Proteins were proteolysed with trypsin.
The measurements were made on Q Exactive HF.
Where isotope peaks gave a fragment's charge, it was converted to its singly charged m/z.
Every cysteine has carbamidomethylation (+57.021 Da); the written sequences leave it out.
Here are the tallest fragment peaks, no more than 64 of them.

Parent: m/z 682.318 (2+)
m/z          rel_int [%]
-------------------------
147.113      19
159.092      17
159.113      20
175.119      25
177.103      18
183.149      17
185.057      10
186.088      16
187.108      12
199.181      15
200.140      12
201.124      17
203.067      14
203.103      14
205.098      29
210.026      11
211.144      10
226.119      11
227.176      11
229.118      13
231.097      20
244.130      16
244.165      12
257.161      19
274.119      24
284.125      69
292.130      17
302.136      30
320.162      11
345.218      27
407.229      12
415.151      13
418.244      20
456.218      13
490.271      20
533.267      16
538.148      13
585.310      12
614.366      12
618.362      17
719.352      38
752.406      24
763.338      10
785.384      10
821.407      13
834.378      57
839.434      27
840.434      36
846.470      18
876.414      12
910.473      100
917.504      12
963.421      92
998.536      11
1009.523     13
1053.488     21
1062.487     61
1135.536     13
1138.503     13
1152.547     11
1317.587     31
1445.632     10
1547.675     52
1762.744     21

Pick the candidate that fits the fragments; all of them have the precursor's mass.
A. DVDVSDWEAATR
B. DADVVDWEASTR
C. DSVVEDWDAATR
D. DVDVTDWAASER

The peptide is DSVVEDWDAATR (C). Series b and y, matched ions: 2 for A, 1 for B, 9 for C and 4 for D.

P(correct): 90%
Peak labels: 963.421 (y8), 284.125 (b3-H2O), 1062.487 (y9), 834.378 (y7), 719.352 (y6), 302.136 (b3), 175.119 (y1), 418.244 (y4), 159.092 (W immonium), 244.130 (AAT internal), 533.267 (y5), 203.067 (b2), 226.119 (AAT-H2O internal), 185.057 (b2-H2O)